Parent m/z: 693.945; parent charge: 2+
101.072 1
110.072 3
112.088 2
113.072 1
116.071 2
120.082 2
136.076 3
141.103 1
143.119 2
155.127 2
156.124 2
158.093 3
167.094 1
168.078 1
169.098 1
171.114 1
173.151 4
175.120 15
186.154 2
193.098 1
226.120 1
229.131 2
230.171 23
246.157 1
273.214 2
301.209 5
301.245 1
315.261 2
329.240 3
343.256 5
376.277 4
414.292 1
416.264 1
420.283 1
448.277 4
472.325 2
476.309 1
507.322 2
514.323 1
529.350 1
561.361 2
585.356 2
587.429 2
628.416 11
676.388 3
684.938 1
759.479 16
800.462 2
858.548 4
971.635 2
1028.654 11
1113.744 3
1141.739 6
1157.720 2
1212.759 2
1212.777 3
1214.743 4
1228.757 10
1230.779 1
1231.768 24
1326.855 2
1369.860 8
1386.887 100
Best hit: (tmt)-K(tmt)GDVIGIAR, 0.99
PTMs: a TMT 6/10/11-plex tag on the N-terminus and a TMT 6/10/11-plex tag on K1 | Calculated mass: 1385.8760 Da | From protein: Cyclic pyranopterin monophosphate synthase (moaC, Q0KE68) | Position in protein: 51-59 | Precursor neutral mass: 1385.875 Da | Order not fixed by the main ion series: G2-D3
Peaks accounted for: 1386.887: parent, 230.171: intact tag, 759.479: b3, 175.120: y1, 1028.654: b6, 628.416: y6, 1141.739: b7, 858.548: b4, 1113.744: a7, 158.093: y1-NH3, 1212.777: b8, 971.635: b5, 112.088: R-NH3 immonium, 800.462: y8, 587.429: b1, 229.131: y2-NH3, 246.157: y2, 684.938: parent-H2O^2, 529.350: y5, 416.264: y4

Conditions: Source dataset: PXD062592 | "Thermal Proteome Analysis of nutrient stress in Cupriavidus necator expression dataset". Organism(s): Cupriavidus necator H16. Conditions of this sample: strain: H16; material: cells. Digestion: trypsin. Measured on Q Exactive. The software merged each recognised isotope cluster into one peak at charge 1.